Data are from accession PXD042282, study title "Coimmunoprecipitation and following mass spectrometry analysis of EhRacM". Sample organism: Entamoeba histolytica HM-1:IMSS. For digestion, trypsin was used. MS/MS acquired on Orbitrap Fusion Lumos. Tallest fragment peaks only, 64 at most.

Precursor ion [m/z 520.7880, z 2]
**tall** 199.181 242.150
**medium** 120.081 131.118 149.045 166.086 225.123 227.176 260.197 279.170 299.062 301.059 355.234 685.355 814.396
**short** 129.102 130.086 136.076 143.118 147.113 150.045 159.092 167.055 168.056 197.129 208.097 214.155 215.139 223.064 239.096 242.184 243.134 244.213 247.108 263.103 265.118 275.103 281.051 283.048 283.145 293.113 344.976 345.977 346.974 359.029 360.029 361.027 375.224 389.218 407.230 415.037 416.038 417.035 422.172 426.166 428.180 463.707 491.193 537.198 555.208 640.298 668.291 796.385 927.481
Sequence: LLEYFDIK
Match probability: 99%
Also possible: none found
PTMs: none; Theoretical neutral mass: 1039.5590 Da; Precursor mass error: +2.4 ppm; Bond coverage: 6 of 7; Neutral mass: 1039.561 Da; Order not fixed by the main ion series: Y4-F5
Labelled peaks: 199.181 is a2; 814.396 is y6; 260.197 is y2; 227.176 is b2; 120.081 is imm F; 685.355 is y5; 927.481 is y7; 147.113 is y1; 555.208 is int. EYFD; 426.166 is int. YFD; 375.224 is y3; 129.102 is y1-H2O; 796.385 is y6-H2O; 136.076 is imm Y; 130.086 is y1-NH3; 242.184 is y2-H2O